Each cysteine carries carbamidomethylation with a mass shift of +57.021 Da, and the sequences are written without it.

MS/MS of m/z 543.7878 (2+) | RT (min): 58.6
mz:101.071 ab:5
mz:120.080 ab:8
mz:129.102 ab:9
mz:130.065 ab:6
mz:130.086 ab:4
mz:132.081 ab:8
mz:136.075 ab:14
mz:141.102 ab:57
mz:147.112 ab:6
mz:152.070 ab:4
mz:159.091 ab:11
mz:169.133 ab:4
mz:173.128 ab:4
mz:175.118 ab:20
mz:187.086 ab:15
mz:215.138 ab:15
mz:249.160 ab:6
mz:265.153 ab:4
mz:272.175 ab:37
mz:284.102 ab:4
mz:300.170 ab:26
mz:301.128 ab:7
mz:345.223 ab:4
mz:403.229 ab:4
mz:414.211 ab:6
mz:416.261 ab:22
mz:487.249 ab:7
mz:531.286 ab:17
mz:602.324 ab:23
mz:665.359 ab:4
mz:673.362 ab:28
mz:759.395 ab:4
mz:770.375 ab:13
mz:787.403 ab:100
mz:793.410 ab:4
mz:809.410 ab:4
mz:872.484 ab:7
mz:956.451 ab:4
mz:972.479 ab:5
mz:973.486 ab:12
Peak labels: 175.118 [y1]; 345.223 [y3]; 416.261 [y4]; 531.286 [y5]; 602.324 [y6]; 673.362 [y7]; 787.403 [y8]; 973.486 [y9]; 487.249 [y9(2+)]; 300.170 [b2]; 414.211 [b3]; 770.375 [y8-17]; 956.451 [y9-17]; 272.175 [a2]; 301.128 [WN internal]; 159.091 [imm W]
Call: LWNAADAVAR
Assignment confidence: high
Modified residues: none
Elemental formula: C48H75N15O14
Error: -0.7 ppm
Matched intensity: 62%
Backbone bonds with an ion: 8 of 9

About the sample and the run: Sample origin: Marchantia polymorpha. Conditions of this sample: run type: fraction series; material: thallus with rhizoids; pooled conditions: Tak-1, Tak-2, Mpfer-1, Mpmri-1; extract: strong cation exchange fractionation; fraction: SCX fraction 8. The peptides result from digestion with trypsin. Run on Q Exactive Plus, fragmented with HCD.